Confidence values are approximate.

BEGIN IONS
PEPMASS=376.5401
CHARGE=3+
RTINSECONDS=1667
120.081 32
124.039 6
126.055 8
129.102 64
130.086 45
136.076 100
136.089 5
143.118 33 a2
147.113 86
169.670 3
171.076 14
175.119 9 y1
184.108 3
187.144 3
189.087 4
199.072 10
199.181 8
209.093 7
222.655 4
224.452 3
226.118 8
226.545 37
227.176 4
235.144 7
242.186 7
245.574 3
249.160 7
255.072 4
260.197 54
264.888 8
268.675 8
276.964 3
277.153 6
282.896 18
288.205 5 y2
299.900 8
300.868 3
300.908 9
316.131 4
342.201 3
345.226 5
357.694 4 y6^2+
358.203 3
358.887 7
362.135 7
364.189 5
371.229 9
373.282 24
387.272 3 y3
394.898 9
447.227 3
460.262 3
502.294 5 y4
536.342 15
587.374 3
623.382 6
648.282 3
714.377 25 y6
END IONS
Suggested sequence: GIDKPDDVLR - probable
Mods: none
Molecular formula: C48H82N14O17
Theoretical neutral mass: 1126.5982 Da
Explained intensity: 11%
Bonds covered: 5 of 9
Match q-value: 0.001
Protein match: Zn(2)-C6 fungal-type domain-containing protein (FOMPIDRAFT_1048652, S8E8Z9)
Precursor neutral mass: 1126.598 Da
Order taken from the database: G1-K4, P5-D6

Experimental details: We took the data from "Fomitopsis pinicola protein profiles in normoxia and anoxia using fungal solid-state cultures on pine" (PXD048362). The sample originates from Fomitopsis pinicola. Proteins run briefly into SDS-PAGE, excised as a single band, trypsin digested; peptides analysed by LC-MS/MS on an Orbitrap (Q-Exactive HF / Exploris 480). The protein sample was treated with trypsin for digestion. Instrument = Orbitrap Exploris 480.